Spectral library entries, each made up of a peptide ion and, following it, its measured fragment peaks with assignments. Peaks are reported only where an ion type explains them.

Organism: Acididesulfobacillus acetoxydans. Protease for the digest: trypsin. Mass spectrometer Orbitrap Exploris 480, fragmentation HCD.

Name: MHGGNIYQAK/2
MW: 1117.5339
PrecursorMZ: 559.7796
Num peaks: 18
101.072 10 imm. Q
104.054 13 imm. M
110.072 34 imm. H
129.103 94 y(1)-H2O
130.087 17 y(1)-NH3
136.077 24 imm. Y
147.114 29 y(1)
218.152 29 y(2)
241.113 26 a(2)
269.108 87 b(2)
328.202 10 y(3)-H2O
346.210 14 y(3)
494.257 100 y(9)++
509.278 15 y(4)
610.278 24 b(6)
773.351 14 b(7)
850.448 90 y(8)
987.504 10 y(9)
ID confidence: confident, 99%

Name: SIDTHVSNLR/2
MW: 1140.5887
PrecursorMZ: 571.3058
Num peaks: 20
110.072 24 imm. H
173.129 100 a(2)
175.120 38 y(1)
201.124 26 b(2)
239.114 10 internal TH
316.152 16 b(3)
363.208 49 y(6)++
413.732 35 y(7)++
462.238 11 y(8)-H2O++
471.246 48 y(8)++
489.281 74 y(4)
526.263 17 a(5)
527.784 9 y(9)++
536.245 9 b(5)-H2O
554.258 21 b(5)
562.294 31 precursor-H2O++
588.350 88 y(5)
653.325 14 b(6)
725.411 54 y(6)
941.484 88 y(8)
ID confidence: confident, 99%

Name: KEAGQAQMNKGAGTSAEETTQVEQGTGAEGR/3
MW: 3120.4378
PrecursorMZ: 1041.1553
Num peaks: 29
232.143 24 y(2)
361.185 13 y(3)
489.247 25 y(5)
590.296 15 y(6)
647.314 60 y(7)
713.353 13 b(7)
775.374 39 y(8)
830.394 33 b(17)++
844.405 21 b(8)
894.918 31 b(18)++
904.420 91 y(9)
945.443 31 b(19)++
987.464 17 b(20)-NH3++
995.965 22 b(20)++
1003.480 68 y(10)
1035.163 24 precursor-H2O+++
1035.489 100 precursor-NH3+++
1051.486 16 b(21)-NH3++
1060.000 36 b(21)++
1086.549 20 b(10)
1109.527 19 b(22)++
1110.035 30 b(22)++ isotope
1131.540 40 y(11)
1174.045 19 b(23)++
1214.618 13 b(12)
1232.602 43 y(12)
1333.653 28 y(13)
1432.659 14 y(29)++
1462.693 18 y(14)
ID confidence: confident, 99%

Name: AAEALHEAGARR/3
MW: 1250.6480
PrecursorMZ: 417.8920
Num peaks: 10
110.072 20 imm. H
115.087 14 a(2)
143.082 10 b(2)
175.120 18 y(1)
398.714 10 y(7)++
455.257 9 y(8)++
490.776 20 y(9)++
546.292 6 y(10)-H2O++
555.302 100 y(10)++
590.816 14 y(11)++
ID confidence: confident, 99%

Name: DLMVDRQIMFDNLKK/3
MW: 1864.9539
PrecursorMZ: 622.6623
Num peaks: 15
104.053 21 imm. M
120.081 82 imm. F
129.103 100 y(1)-H2O
147.114 16 y(1)
201.125 84 a(2)
229.120 29 b(2)
242.186 15 internal LK
275.210 23 y(2)
388.296 12 y(3)
704.378 19 y(11)++
753.915 41 y(12)++
764.436 16 y(6)
819.433 70 y(13)++
858.415 14 b(7)
895.475 15 y(7)
ID confidence: confident, 99%

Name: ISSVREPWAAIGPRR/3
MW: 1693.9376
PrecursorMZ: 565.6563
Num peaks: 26
173.129 20 a(2)
175.120 52 y(1)
201.124 28 b(2)
335.212 15 y(6)++
428.273 15 y(3)
468.273 32 y(4)-NH3
485.303 32 y(4)
512.295 38 y(9)++
513.775 16 b(9)++
543.328 21 b(5)
559.649 70 precursor-H2O+++
576.819 18 y(10)++
581.358 15 y(5)-NH3
598.381 16 y(5)
652.389 19 y(6)-NH3
669.413 18 y(6)
672.375 21 b(6)
739.404 46 y(13)-NH3++
747.914 17 y(13)++
760.925 17 b(14)++
761.422 26 b(14)++ isotope
782.926 100 y(14)-NH3++
791.437 31 y(14)++
791.933 39 y(14)++ isotope
1026.545 16 b(9)
1097.581 28 b(10)
ID confidence: confident, 99%